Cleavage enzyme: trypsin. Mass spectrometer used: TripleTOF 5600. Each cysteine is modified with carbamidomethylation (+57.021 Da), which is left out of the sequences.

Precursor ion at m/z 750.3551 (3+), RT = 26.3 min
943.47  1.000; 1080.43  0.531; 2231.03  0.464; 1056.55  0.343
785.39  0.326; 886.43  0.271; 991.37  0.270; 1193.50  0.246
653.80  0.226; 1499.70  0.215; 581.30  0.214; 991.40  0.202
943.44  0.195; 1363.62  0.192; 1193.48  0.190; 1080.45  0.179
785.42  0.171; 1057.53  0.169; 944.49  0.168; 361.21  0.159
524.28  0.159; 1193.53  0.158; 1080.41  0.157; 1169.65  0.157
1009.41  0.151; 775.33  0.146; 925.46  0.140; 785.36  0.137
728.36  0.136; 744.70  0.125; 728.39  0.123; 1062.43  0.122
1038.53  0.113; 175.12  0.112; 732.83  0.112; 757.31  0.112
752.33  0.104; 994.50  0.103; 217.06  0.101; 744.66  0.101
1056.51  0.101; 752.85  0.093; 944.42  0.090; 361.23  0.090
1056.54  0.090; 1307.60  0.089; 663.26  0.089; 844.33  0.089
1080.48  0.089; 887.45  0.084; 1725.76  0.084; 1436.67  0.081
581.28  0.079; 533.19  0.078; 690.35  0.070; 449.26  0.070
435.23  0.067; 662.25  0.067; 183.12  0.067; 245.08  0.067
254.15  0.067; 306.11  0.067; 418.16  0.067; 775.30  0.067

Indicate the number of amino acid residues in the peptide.
Residues: 21.

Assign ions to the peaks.
- 175.12: y1
- 361.21: y3
- 524.28: y4
- 581.30: y5
- 728.36: y6
- 785.39: y7
- 886.43: y8
- 943.47: y9
- 1056.55: y10
- 1169.65: y11
- 994.50: y19++
- 418.16: b4
- 533.19: b5
- 662.25: b6
- 775.33: b7
- 1009.41: b9
- 1080.43: b10
- 1193.53: b11
- 1363.62: b13
- 1725.76: b17
- 925.46: y9-H2O
- 1038.53: y10-H2O
- 785.42: y15-H2O++
- 757.31: b7-H2O
- 844.33: b8-H2O
- 991.40: b9-H2O
- 1062.43: b10-H2O
- 744.70: prec-NH3+++
- 245.08: internal-DE
- 306.11: internal-SM(+15.99)A

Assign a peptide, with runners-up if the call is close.
CTGVDELSM(+15.99)ALLGTGFGYSVR, probability 0.99

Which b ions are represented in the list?
b4, b5, b6, b7, b9, b10, b11, b13 and b17.

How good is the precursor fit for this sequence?
Taking 750.3574 as the calculated m/z, the error equals -3.1 ppm.